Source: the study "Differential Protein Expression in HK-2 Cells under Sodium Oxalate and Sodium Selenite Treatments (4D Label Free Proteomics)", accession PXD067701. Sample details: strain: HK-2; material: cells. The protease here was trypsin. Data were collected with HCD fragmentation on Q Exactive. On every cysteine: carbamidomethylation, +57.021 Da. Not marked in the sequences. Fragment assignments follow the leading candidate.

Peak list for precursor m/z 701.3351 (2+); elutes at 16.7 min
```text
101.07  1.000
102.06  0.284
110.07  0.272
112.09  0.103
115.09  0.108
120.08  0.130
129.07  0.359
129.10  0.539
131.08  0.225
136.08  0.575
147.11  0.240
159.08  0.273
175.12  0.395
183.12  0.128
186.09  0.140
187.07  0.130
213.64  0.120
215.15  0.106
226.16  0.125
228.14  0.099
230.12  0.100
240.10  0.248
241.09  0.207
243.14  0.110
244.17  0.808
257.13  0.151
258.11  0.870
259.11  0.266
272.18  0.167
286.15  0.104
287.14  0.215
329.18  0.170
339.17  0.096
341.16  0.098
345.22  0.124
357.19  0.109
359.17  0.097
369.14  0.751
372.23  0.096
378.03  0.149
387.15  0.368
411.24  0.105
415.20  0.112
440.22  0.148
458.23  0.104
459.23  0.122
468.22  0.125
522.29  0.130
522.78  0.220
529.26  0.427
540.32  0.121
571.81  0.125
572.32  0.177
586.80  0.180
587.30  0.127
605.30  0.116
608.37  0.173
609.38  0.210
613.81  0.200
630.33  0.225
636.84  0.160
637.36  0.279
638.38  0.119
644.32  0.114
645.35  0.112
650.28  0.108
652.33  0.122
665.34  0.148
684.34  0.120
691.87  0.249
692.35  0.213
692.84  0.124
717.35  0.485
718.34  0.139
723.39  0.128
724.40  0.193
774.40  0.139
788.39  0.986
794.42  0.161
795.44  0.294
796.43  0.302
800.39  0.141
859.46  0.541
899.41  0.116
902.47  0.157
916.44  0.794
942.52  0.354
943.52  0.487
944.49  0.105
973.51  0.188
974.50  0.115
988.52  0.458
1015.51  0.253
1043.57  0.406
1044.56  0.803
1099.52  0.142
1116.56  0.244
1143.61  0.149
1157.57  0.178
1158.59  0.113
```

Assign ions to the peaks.
175.12	y1 +R
272.18	y2 +P
529.26	y4 +PC
717.35	y6 +ST
359.17	y6^2+
788.39	y7 +A
916.44	y8 +Q
1015.51	y9 +V
387.15	b3 +EEQ
899.41	y8-NH3
241.09	b2-H2O
369.14	b3-H2O
468.22	b4-H2O
102.06	a1
101.07	immonium Q
112.09	immonium R-NH3

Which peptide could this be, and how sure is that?
EEQVQASTPCPR (prob. 98%)

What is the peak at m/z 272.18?
The peak at m/z 272.18 comes from y2, that is, the last 2 residues (PR), charge 1+.